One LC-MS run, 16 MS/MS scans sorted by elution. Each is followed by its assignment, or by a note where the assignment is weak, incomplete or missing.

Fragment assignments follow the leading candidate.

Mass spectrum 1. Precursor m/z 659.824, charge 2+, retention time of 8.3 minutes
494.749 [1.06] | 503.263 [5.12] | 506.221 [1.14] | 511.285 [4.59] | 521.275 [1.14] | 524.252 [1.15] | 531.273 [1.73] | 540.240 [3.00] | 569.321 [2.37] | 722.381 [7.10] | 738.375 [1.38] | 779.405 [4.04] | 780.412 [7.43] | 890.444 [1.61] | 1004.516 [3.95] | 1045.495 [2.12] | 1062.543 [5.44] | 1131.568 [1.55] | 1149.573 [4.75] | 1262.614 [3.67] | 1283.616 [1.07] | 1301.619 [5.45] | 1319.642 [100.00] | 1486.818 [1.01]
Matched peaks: [(511.285, "y(5)+"), (722.381, "y(8)+ +PGG"), (779.405, "y(9)+ +G"), (1004.516, "y(11)+ +PQ"), (531.273, "y(12)++ +G"), (540.240, "b(6)+"), (890.444, "y(10)-NH3+")]
Likeliest peptide: GP(+15.99)SGPQGPGGPP(+15.99)GPK
ID confidence: 0.35
Other possibilities: something else 0.65
Neutral mass: 1317.633 Da

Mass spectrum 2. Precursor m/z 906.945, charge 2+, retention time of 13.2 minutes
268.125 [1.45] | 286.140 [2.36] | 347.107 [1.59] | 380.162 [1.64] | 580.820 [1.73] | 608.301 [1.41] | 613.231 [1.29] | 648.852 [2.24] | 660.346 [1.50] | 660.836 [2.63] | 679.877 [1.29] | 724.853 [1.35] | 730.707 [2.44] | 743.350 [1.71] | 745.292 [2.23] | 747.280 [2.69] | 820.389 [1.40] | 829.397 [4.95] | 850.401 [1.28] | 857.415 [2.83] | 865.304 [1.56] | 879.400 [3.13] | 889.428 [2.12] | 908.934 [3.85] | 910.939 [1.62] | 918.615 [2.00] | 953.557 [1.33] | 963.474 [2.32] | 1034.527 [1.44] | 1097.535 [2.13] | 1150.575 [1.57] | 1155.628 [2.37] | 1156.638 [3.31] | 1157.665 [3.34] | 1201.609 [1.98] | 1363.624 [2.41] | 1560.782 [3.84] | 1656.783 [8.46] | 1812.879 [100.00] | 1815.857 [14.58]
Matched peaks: no ion series assigned
Likeliest peptide: no peptide assigned
Neutral mass: 1811.875 Da

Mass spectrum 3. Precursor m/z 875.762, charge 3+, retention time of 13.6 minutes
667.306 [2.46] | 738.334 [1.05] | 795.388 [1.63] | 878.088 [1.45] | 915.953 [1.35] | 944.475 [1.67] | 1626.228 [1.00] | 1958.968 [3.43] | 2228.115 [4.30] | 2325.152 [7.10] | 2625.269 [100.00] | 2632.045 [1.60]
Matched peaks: [(915.953, "y(20)++"), (944.475, "y(21)++ +G"), (1958.968, "y(22)+ +A"), (2228.115, "y(25)+ +P(+15.99)GV"), (2325.152, "y(26)+ +P"), (667.306, "b(8)+"), (738.334, "b(9)+ +A"), (2625.269, "parent+")]
Likeliest peptide: GEGGPP(+15.99)GVAGPP(+15.99)GGSGPAGPP(+15.99)GPQGVKGER
ID confidence: 0.25
Other possibilities: something else 0.75
Neutral mass: 2624.264 Da

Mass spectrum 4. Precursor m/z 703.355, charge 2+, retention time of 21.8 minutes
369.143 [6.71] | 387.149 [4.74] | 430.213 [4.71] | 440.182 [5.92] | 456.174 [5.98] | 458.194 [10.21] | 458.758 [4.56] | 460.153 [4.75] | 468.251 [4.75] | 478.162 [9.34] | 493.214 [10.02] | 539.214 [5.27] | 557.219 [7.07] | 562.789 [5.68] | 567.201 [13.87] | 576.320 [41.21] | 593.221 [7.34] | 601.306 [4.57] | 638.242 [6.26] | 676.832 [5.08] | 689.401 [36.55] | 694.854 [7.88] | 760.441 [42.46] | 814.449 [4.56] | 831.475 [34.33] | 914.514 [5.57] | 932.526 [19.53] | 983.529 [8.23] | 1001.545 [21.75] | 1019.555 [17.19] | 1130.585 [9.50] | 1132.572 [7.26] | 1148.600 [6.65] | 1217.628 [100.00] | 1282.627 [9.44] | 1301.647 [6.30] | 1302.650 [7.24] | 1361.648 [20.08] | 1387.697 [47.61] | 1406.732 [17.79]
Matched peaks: [(576.320, "y(5)+"), (689.401, "y(6)+ +L"), (760.441, "y(7)+ +A"), (831.475, "y(8)+ +A"), (932.526, "y(9)+ +T"), (1019.555, "y(10)+ +S"), (1148.600, "y(11)+ +E"), (1217.628, "y(12)+ +S(-18.01)"), (387.149, "b(4)+"), (814.449, "y(8)-NH3+"), (914.514, "y(9)-H2O+"), (1001.545, "y(10)-H2O+"), (1130.585, "y(11)-H2O+"), (1301.647, "y(13)-NH3+"), (369.143, "b(4)-H2O+"), (456.174, "b(5)-H2O+"), (557.219, "b(6)-H2O+"), (430.213, "GC(+57.02)LV internal"), (1302.650, "y(13)-NH3+ isotope")]
Likeliest peptide: STS(-18.01)ESTAALGC(+57.02)LVK
ID confidence: 0.65
Other possibilities: STSE(-18.01)STAALGC(+57.02)LVK 0.10; ST(-18.01)SESTAALGC(+57.02)LVK 0.05; something else 0.20
Neutral mass: 1404.695 Da

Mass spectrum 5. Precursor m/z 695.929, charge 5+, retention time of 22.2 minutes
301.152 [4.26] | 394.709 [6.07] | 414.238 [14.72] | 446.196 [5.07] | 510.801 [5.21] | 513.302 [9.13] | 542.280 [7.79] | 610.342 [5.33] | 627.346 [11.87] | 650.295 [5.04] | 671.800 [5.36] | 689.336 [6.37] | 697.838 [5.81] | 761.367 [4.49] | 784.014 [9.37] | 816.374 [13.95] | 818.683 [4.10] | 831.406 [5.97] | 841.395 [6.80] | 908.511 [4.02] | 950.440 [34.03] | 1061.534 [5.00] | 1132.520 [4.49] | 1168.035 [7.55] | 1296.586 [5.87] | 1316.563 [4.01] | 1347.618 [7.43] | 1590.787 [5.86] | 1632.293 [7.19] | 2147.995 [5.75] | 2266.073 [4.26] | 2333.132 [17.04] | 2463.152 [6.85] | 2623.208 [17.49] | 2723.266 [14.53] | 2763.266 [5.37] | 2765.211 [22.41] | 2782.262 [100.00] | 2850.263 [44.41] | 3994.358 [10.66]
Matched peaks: no ion series assigned
Likeliest peptide: unknown
Neutral mass: 3474.609 Da

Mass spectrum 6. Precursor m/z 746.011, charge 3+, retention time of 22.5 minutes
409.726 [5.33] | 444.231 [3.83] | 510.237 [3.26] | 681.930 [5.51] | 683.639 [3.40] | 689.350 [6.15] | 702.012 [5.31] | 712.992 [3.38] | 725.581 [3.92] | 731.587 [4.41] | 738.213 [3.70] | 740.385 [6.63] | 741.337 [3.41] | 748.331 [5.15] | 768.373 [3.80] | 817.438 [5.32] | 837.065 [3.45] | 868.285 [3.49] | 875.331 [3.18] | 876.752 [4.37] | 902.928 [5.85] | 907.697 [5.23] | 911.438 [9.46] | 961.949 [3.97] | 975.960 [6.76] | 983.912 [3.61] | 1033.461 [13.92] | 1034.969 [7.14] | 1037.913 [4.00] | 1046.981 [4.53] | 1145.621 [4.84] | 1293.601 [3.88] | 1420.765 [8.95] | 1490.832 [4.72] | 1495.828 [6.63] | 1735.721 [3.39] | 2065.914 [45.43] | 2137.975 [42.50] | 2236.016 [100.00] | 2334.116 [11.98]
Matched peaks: [(1145.621, "y(10)+"), (911.438, "y(16)++"), (975.960, "y(17)++ +E"), (2065.914, "y(18)+ +D"), (1033.461, "y(18)++"), (712.992, "y(19)+++ +A"), (902.928, "y(16)-NH3++"), (2236.016, "parent+")]
Likeliest peptide: VADESAENC(+57.02)DKSLHTLFGDK
ID confidence: 0.60
Other possibilities: something else 0.40
Neutral mass: 2235.011 Da

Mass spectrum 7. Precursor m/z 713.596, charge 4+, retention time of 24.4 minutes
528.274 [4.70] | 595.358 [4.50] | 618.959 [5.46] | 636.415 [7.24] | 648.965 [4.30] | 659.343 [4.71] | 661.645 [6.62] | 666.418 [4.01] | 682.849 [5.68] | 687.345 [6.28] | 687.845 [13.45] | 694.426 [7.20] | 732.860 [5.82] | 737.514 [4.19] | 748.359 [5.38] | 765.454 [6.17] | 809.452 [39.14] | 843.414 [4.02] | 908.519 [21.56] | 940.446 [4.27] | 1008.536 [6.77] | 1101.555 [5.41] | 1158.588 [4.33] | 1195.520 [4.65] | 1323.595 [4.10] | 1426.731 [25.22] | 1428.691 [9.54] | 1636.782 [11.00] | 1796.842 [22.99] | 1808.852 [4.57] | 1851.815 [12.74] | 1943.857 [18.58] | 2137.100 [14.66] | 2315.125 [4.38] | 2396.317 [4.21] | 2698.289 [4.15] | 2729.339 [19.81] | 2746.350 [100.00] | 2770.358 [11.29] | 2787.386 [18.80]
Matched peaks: [(636.415, "y(5)+"), (765.454, "y(6)+ +E"), (1008.536, "y(8)+ +NE"), (732.860, "y(11)++ +FH(+57.02)D"), (1636.782, "y(13)+ +TA"), (1796.842, "y(14)+ +C(+57.02)"), (1943.857, "y(15)+ +M(+15.99)"), (595.358, "b(5)+"), (694.426, "b(6)+ +V"), (809.452, "b(7)+ +D"), (908.519, "b(8)+ +V"), (528.274, "b(9)++ +M(+15.99)")]
Likeliest peptide: LVRPEVDVM(+15.99)C(+57.02)TAFH(+57.02)DNEETFLKK
ID confidence: 0.25
Other possibilities: LVRPEVDVM(+15.99)C(+57.02)TAFHD(+57.02)NEETFLKK 0.10; something else 0.65
Neutral mass: 2850.355 Da

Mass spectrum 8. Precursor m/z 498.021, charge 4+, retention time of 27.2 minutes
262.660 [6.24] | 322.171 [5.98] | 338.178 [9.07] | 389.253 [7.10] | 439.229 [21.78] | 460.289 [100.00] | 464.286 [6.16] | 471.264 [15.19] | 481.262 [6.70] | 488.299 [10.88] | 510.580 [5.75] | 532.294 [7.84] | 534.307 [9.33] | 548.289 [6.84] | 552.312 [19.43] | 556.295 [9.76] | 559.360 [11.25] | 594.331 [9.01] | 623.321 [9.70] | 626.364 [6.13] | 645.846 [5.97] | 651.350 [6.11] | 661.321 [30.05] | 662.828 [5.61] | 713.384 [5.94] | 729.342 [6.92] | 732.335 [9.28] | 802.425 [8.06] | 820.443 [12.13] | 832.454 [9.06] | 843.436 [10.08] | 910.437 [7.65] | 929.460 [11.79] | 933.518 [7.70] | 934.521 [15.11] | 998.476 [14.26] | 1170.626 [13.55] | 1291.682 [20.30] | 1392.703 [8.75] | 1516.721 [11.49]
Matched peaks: [(389.253, "y(3)+ +TLR"), (460.289, "y(4)+ +A"), (559.360, "y(5)+ +V"), (820.443, "y(7)+ +C(+57.02)T"), (933.518, "y(8)+ +L"), (645.846, "y(11)++ +GD(+57.02)K"), (338.178, "b(3)+ +SLH"), (439.229, "b(4)+ +T"), (552.312, "b(5)+ +L"), (802.425, "y(7)-H2O+"), (534.307, "b(5)-H2O+"), (910.437, "b(8)-H2O+")]
Likeliest peptide: SLHTLFGD(+57.02)KLC(+57.02)TVATLR
ID confidence: 0.40
Other possibilities: SLHTLFGDK(+57.02)LC(+57.02)TVATLR 0.35; something else 0.25
Neutral mass: 1988.055 Da

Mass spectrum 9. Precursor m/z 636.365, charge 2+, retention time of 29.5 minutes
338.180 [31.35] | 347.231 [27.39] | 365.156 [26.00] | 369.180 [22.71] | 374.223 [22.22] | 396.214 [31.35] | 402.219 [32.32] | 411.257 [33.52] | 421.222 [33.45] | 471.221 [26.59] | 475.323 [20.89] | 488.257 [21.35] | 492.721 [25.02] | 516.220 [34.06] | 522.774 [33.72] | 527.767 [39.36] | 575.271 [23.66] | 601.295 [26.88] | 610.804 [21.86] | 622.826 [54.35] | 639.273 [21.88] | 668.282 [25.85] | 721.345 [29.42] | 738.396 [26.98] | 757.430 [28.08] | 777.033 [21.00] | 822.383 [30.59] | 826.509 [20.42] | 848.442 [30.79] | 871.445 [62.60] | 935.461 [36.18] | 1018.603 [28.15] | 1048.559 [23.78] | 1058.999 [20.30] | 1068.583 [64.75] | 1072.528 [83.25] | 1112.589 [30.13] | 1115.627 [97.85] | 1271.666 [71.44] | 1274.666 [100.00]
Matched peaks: [(347.231, "y(3)+ +LSK"), (475.323, "y(4)+ +K"), (1115.627, "y(10)+"), (516.220, "b(5)+"), (369.180, "b(4)-H2O+")]
Likeliest peptide: GVTEEAPLKLSK
ID confidence: 0.50
Other possibilities: something else 0.50
Neutral mass: 1270.715 Da

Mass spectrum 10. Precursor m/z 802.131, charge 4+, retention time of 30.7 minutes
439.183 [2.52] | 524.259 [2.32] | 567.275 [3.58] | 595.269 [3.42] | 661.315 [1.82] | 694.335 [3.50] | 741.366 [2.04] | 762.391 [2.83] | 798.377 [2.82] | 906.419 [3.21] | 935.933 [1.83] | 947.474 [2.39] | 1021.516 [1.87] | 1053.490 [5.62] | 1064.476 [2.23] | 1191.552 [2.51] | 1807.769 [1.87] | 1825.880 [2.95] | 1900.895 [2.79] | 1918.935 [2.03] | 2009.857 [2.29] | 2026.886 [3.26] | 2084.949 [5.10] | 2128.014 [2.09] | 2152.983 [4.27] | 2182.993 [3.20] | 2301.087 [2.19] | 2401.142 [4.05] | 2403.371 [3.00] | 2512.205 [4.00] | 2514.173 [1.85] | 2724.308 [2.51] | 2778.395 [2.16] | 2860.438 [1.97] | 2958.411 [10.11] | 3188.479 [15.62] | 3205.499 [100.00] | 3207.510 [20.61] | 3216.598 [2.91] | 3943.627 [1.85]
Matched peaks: [(524.259, "y(3)+ +YWR"), (661.315, "y(4)+ +H"), (906.419, "y(7)+ +SGT"), (1053.490, "y(8)+ +F"), (2026.886, "y(17)+"), (1064.476, "y(18)++ +T"), (2512.205, "y(22)+"), (2724.308, "y(24)+ +LV"), (2958.411, "y(26)+ +PH"), (595.269, "b(5)+"), (694.335, "b(6)+ +V"), (1918.935, "b(18)+"), (2152.983, "b(20)+ +YA"), (1807.769, "y(15)-NH3+"), (2009.857, "y(17)-NH3+"), (1191.552, "y(21)-NH3++"), (947.474, "b(9)-H2O+"), (1900.895, "b(18)-H2O+"), (567.275, "a(5)+"), (3205.499, "parent+")]
Likeliest peptide: C(+57.02)SPHLVLSALTSDNH(+57.02)GATYAFSGTHYWR
ID confidence: 0.30
Other possibilities: C(+57.02)SPHLVLSALTSD(+57.02)NHGATYAFSGTHYWR 0.10; something else 0.60
Neutral mass: 3204.495 Da

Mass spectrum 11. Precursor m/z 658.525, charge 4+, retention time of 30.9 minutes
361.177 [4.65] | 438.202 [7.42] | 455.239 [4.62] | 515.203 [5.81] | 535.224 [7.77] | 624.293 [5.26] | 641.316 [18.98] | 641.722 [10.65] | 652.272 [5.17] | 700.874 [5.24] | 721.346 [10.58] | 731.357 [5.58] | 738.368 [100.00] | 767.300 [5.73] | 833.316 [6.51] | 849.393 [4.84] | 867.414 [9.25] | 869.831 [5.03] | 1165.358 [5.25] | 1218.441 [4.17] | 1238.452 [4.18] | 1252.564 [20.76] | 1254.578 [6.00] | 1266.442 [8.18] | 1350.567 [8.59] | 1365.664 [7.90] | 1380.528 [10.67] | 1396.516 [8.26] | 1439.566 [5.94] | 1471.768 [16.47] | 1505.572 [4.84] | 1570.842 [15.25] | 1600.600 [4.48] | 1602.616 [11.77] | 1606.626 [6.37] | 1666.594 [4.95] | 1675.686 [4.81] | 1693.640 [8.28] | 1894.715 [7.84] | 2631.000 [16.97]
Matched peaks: [(455.239, "y(4)+"), (641.316, "y(5)+ +W"), (738.368, "y(6)+ +P"), (867.414, "y(7)+ +E"), (1252.564, "y(11)+"), (1365.664, "y(12)+ +L"), (1266.442, "b(11)+"), (1693.640, "b(15)+"), (438.202, "y(4)-NH3+"), (624.293, "y(5)-NH3+"), (721.346, "y(6)-NH3+"), (361.177, "y(6)-NH3++"), (849.393, "y(7)-H2O+"), (1238.452, "a(11)+")]
Likeliest peptide: DLC(+57.02)GC(+57.02)YSVSSVLPGC(+57.02)AEPWNHGK and a calcium ion in place of two protons (+37.947 Da), position not fixed by the fragments
ID confidence: 0.40
Other possibilities: something else 0.60
Neutral mass: 2630.071 Da

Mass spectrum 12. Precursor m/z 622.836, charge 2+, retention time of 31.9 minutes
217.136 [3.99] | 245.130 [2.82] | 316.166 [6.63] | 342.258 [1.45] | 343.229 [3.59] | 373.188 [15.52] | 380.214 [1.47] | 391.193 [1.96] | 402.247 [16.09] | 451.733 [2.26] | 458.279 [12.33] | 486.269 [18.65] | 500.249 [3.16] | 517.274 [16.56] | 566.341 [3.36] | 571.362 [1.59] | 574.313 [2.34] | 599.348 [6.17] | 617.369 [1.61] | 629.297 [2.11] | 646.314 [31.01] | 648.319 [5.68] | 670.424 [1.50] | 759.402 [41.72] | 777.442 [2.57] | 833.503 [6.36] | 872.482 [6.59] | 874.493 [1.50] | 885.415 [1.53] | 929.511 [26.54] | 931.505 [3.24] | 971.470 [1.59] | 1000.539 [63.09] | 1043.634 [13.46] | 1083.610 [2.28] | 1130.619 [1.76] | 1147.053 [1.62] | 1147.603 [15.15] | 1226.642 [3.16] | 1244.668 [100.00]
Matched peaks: [(646.314, "y(6)+"), (759.402, "y(7)+ +L"), (872.482, "y(8)+ +L"), (373.188, "b(3)+ +LVC(+57.02)"), (486.269, "b(4)+ +L"), (599.348, "b(5)+ +L"), (629.297, "y(6)-NH3+"), (458.279, "a(4)+"), (571.362, "a(5)+"), (1244.668, "parent+")]
Likeliest peptide: LVC(+57.02)LLPSSQ(+0.98)AR
ID confidence: 0.35
Other possibilities: something else 0.65
Neutral mass: 1243.657 Da

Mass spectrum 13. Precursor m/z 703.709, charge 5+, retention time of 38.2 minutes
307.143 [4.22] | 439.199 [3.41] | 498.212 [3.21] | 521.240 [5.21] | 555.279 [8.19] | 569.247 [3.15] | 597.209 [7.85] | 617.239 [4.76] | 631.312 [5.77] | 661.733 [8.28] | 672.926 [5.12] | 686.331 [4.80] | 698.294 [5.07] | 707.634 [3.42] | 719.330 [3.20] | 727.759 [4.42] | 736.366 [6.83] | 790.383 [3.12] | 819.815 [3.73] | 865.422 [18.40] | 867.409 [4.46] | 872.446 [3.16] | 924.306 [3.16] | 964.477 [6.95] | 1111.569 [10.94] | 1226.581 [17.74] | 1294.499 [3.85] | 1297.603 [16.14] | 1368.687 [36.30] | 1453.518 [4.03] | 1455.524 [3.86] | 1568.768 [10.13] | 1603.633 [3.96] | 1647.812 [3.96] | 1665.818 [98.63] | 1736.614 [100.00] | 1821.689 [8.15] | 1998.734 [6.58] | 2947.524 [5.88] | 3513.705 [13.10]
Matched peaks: [(307.143, "y(2)+ +C(+57.02)K"), (521.240, "y(4)+ +DV"), (736.366, "y(6)+ +SK"), (865.422, "y(7)+ +E"), (964.477, "y(8)+ +V"), (1226.581, "y(10)+ +DF"), (1297.603, "y(11)+ +A"), (1568.768, "y(14)+ +SLA"), (1665.818, "y(15)+ +P"), (498.212, "b(4)+"), (569.247, "b(5)+ +A"), (698.294, "b(6)+ +E"), (597.209, "b(10)++"), (661.733, "b(11)++ +E"), (1453.518, "b(12)+ +M"), (1736.614, "b(15)+ +PAD"), (631.312, "y(5)-H2O+"), (719.330, "y(6)-NH3+"), (1647.812, "y(15)-H2O+"), (555.279, "PSLAAD internal")]
Likeliest peptide: SHC(+57.02)IAEVENDEMPADLPSLAADFVESKDVC(+57.02)K and a calcium ion in place of two protons (+37.947 Da), position not fixed by the fragments
ID confidence: 0.90
Other possibilities: none found
Taxon: Homo sapiens
Neutral mass: 3513.509 Da

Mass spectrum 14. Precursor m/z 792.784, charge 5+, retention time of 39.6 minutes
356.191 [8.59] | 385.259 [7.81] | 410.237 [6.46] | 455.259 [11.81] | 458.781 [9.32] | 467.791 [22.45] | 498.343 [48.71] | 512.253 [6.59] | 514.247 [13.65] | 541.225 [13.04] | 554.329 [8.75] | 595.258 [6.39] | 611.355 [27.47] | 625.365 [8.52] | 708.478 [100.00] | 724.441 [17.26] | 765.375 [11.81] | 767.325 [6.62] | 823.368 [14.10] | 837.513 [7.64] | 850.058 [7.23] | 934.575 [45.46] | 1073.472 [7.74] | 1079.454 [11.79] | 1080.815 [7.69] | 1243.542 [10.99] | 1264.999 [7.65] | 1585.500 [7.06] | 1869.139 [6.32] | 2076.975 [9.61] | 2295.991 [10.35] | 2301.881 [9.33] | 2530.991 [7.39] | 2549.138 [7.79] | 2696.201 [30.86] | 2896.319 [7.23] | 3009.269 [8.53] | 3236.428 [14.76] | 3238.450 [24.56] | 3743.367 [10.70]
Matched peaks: [(385.259, "y(3)+ +IPR"), (498.343, "y(4)+ +L"), (708.478, "y(6)+ +PI"), (837.513, "y(7)+ +E"), (934.575, "y(8)+ +P"), (467.791, "y(8)++"), (850.058, "y(22)+++"), (3236.428, "y(28)+"), (455.259, "b(5)+"), (554.329, "b(6)+ +V"), (611.355, "b(7)+ +G"), (724.441, "b(8)+ +I"), (458.781, "y(8)-H2O++"), (3009.269, "b(28)-NH3+"), (356.191, "VAQG internal")]
Likeliest peptide: VVAQGVGIPEDSIFTMADRGEC(+57.02)VP(+15.99)GEQEPEPILIPR with a calcium ion in place of two protons (+37.947 Da); the site is not settled
ID confidence: 0.30
Other possibilities: VVAQGVGIPEDSIFTM(+15.99)ADRGEC(+57.02)VPGEQEPEPILIPR, carrying a calcium ion in place of two protons (+37.947 Da) at an undetermined site 0.05; something else 0.65
Neutral mass: 3958.884 Da

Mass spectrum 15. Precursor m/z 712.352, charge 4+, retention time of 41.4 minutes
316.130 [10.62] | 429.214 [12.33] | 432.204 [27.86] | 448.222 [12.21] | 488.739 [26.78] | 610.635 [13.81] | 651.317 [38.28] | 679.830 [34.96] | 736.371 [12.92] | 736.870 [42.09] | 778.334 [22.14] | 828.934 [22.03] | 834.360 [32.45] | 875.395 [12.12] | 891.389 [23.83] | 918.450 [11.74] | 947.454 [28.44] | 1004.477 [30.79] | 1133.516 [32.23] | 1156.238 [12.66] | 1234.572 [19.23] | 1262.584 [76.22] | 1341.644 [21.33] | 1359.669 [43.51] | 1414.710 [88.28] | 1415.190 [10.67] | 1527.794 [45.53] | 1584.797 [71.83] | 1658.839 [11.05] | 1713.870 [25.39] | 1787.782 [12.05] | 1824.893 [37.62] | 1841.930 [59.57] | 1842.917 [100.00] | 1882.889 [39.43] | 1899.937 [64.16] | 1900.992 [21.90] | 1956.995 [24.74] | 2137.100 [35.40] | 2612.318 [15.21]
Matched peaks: [(679.830, "y(11)++"), (736.371, "y(12)++ +L"), (1584.797, "y(13)+ +L"), (1713.870, "y(14)+ +E"), (1899.937, "y(15)+ +W"), (2612.318, "y(22)+"), (834.360, "b(8)+"), (947.454, "b(9)+ +I"), (1133.516, "b(10)+ +W"), (1262.584, "b(11)+ +E"), (1341.644, "y(11)-NH3+"), (1882.889, "y(15)-NH3+"), (429.214, "IWE internal"), (448.222, "FGKD internal")]
Likeliest peptide: SM(+15.99)GGKEDLIWELLNQAQEH(+57.02)FGKDK
ID confidence: 0.10
Other possibilities: SM(+15.99)GGKEDLIWELLNQAQEHFGK(+57.02)DK 0.05; SM(+15.99)GGKEDLIWELLNQAQE(+57.02)HFGKDK 0.05; (+57.02)-SM(+15.99)GGKEDLIWELLNQAQEHFGKDK 0.05; something else 0.75
Neutral mass: 2845.379 Da

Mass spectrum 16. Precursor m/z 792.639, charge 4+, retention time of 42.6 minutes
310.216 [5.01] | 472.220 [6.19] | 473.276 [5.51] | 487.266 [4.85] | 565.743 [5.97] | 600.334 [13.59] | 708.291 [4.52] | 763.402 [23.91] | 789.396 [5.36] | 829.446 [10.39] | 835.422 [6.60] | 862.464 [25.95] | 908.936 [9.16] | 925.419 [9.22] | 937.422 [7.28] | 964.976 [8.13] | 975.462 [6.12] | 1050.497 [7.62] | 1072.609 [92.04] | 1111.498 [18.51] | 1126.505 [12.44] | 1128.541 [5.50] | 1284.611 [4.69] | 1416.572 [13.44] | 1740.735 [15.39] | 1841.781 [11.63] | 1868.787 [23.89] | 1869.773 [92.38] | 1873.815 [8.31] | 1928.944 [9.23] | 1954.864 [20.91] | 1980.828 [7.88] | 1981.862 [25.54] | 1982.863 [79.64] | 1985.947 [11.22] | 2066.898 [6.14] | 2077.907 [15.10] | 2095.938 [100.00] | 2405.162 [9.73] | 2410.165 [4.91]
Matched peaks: no ion series assigned
Likeliest peptide: unidentified
Neutral mass: 3166.527 Da

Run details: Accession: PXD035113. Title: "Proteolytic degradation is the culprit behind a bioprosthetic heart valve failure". The material is from Homo sapiens. The study asks which factors drive structural valve deterioration of bioprosthetic heart valves fixed with ethylene glycol diglycidyl ether (EGDE) instead of glutaraldehyde. Proteomes of EGDE-treated bioprosthetic valves explanted because of structural valve deterioration were compared with native aortic valves excised for calcific aortic valve disease. Proteolysis: trypsin. The peptides were measured on maXis.